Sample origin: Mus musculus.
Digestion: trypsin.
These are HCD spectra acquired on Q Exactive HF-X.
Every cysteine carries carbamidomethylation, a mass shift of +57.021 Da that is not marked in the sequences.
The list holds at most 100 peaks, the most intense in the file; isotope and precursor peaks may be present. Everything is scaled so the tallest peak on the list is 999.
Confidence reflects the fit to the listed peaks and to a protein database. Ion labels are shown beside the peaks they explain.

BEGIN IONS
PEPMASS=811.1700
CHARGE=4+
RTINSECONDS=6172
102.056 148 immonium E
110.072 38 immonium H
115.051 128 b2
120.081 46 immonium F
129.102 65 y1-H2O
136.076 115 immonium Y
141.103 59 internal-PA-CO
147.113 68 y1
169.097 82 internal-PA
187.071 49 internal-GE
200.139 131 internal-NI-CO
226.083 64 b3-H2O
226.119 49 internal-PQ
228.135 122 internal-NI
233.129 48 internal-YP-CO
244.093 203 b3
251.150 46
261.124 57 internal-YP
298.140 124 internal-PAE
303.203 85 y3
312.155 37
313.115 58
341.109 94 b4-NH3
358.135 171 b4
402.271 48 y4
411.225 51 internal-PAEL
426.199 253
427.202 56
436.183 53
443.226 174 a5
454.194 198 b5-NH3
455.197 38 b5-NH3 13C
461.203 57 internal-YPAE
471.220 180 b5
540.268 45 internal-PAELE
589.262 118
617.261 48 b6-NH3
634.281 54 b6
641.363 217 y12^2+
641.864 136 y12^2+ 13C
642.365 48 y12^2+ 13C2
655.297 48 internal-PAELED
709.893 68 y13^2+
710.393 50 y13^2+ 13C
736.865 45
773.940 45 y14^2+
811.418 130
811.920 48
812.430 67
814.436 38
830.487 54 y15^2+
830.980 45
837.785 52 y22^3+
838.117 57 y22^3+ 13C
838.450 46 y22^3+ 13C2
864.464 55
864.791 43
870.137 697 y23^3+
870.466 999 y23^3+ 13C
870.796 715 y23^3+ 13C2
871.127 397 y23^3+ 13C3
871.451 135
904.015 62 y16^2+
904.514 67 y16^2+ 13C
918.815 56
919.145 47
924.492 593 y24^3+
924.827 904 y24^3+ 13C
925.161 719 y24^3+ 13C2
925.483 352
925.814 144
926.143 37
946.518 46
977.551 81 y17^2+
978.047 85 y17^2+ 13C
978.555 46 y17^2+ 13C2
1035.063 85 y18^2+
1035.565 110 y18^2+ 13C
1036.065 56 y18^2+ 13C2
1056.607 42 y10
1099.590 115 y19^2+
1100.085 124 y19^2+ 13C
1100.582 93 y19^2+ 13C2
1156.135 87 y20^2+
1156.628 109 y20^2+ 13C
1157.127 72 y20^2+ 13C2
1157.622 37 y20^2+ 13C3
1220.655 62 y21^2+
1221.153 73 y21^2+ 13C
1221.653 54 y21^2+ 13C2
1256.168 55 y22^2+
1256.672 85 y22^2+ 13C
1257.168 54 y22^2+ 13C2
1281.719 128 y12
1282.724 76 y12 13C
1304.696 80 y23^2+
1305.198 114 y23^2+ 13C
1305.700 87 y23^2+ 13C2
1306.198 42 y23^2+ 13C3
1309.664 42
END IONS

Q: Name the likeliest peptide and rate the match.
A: GGENIYPAELEDFFLKHPQVQEAQVVGVK
Confidence: confident

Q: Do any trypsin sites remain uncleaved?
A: Missed sites: 1, after K16.

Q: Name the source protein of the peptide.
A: Medium-chain acyl-CoA ligase ACSF2, mitochondrial (Acsf2, Q8VCW8), residues 516 to 544.

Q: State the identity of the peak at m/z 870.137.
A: mz=870.137; ion=y23^3+; description=the last 23 residues (PAELEDFFLKHPQVQEAQVVGVK), charge 3+